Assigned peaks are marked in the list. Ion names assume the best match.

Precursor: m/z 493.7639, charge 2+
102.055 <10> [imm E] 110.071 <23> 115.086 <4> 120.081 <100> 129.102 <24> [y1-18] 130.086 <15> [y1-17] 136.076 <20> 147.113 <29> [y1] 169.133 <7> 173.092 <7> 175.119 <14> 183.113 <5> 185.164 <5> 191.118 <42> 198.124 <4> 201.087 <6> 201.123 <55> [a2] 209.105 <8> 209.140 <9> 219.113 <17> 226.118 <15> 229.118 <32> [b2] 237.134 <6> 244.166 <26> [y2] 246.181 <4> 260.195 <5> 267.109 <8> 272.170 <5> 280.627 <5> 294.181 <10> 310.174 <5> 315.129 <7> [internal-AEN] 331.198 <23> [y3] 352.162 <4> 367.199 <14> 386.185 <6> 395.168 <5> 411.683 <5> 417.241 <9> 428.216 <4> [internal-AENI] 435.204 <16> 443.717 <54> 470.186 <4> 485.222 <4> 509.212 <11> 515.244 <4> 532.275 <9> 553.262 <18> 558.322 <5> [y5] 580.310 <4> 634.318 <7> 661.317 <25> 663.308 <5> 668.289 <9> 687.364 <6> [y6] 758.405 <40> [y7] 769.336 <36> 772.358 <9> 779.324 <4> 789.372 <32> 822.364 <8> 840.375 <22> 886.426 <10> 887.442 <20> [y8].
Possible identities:
#1 VEAENISPK (confidence 0.99)
Elemental formula: C42H71N11O16 | Monoisotopic mass: 985.5080 Da | Share of listed intensity explained: 31% | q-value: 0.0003 | From protein: Cordon-bleu protein-like 1 (COBLL1, Q53SF7) | Order taken from the database: N5-I6

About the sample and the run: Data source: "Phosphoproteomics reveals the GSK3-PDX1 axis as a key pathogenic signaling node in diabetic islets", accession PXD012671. Species listed for the study: Homo sapiens and Mus musculus. Experimental condition: material: pancreatic islets. Cleavage enzyme: trypsin. The peptide ions were fragmented by HCD; the mass spectrometer was Q Exactive.